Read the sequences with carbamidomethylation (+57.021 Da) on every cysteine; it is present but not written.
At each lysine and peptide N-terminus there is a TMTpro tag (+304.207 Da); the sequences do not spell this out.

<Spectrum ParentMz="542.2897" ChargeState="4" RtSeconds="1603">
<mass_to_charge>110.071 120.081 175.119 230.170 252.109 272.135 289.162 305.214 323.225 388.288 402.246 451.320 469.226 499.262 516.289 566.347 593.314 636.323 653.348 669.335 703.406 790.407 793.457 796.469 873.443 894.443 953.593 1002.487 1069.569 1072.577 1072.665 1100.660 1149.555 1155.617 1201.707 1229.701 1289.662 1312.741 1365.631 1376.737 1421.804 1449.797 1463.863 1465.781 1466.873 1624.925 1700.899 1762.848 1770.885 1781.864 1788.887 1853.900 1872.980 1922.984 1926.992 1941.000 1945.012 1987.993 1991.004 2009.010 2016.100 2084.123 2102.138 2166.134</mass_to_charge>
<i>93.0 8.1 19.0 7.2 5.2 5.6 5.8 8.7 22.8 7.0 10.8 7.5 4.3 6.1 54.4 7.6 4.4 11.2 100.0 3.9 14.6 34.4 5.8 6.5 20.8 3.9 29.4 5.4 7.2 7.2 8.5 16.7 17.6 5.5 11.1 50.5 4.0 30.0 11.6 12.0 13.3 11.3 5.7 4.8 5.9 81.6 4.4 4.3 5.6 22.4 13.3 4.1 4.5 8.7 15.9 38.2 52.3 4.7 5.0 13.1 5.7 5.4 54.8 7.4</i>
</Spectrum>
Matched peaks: 175.119 y1 +R | 289.162 y2 +N | 402.246 y3 +I | 516.289 y4 +N | 653.348 y5 +H | 790.407 y6 +H | 469.226 y7²⁺ +M[+15.9949] | 953.593 b3 +KTD | 1100.660 b4 +F | 1229.701 b5 +E | 1376.737 b6 +M[+15.9949] | 272.135 y2-NH3 | 499.262 y4-NH3 | 636.323 y5-NH3 | 873.443 y7-CH4SO | 1002.487 y8-CH4SO | 1149.555 y9-CH4SO | 1365.631 y11-CH4SO | 1312.741 b6-CH4SO | 1449.797 b7-CH4SO | 1700.899 b9-CH4SO | 1072.665 a4 | 1201.707 a5 | 2166.134 parent | 252.109 int HN | 110.071 immonium H | 120.081 immonium F | 305.214 tag ion
Peptide: KTDFEM[+15.9949]HHNINR
Chance of being right: 99%
Modifications: oxidation on M6; Calculated monoisotopic mass: 2165.1297 Da; Precursor mass error: -0.0 ppm; Intensity explained: 55%; From protein: Dedicator of cytokinesis 10 (Dock10, A0ABK0KZN9); Protein positions: 1980-1991; Observed mass: 2165.130 Da

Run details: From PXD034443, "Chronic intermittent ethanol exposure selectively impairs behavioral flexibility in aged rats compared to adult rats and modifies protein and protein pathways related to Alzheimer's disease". In terms of species, the sample is from Rattus norvegicus. Sample details: material: hippocampus; time: aged (70 weeks old at start); tmt mix: ethanol gavage and water gavage rats; fraction: 4. Cleavage enzyme: trypsin. Spectrometer: Q Exactive HF.